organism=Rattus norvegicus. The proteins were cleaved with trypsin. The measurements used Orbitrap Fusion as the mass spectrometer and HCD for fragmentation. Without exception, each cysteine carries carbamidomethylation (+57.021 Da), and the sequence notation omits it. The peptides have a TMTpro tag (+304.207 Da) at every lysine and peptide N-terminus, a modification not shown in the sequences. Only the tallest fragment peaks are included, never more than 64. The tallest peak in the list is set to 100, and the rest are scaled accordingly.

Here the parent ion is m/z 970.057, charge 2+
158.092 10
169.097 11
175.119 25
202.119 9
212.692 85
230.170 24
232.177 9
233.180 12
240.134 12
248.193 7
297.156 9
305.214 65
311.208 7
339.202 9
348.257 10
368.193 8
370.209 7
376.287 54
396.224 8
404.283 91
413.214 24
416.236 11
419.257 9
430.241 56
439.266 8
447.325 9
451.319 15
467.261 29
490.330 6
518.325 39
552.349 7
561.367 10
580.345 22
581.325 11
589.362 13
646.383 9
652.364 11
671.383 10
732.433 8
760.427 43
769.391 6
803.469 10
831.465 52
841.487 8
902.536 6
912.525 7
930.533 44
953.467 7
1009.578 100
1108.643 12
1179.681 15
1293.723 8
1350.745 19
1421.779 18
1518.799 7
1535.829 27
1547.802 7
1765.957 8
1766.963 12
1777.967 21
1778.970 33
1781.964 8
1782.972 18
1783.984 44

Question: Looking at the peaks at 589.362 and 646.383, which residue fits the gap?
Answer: The distance between the peaks is 57.021, which fits the residue mass of glycine (G), 57.021.

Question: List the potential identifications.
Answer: VNAGNAVPAAVGAIPASR (high)

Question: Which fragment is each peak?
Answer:
158.092 y1-NH3
169.097 internal PA
175.119 y1
240.134 internal PAA
305.214 intact tag
339.202 internal AVPA
376.287 a1
396.224 internal PAAVG
404.283 b1
413.214 y4-NH3
430.241 y4
467.261 internal PAAVGA
490.330 a2
518.325 b2
561.367 a3
589.362 b3
646.383 b4
671.383 y7
732.433 a5
760.427 b5
803.469 a6
831.465 b6
841.487 y9
902.536 a7
912.525 y10
930.533 b7
1009.578 y11
1108.643 y12
1179.681 y13
1293.723 y14
1350.745 y15
1421.779 y16
1518.799 y17-NH3
1535.829 y17

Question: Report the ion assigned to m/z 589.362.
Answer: The annotation at m/z 589.362 is b3, which stands for the first 3 residues (VNA), charge 1+.

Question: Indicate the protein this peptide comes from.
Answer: Nondiscriminating glutamyl-tRNA synthetase EARS2, mitochondrial (Ears2, M0RAI4), residues 831 to 848 (other genes whose proteins hold it: 1).

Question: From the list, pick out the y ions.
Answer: y1, y4, y7, y9, y10, y11, y12, y13, y14, y15, y16 and y17.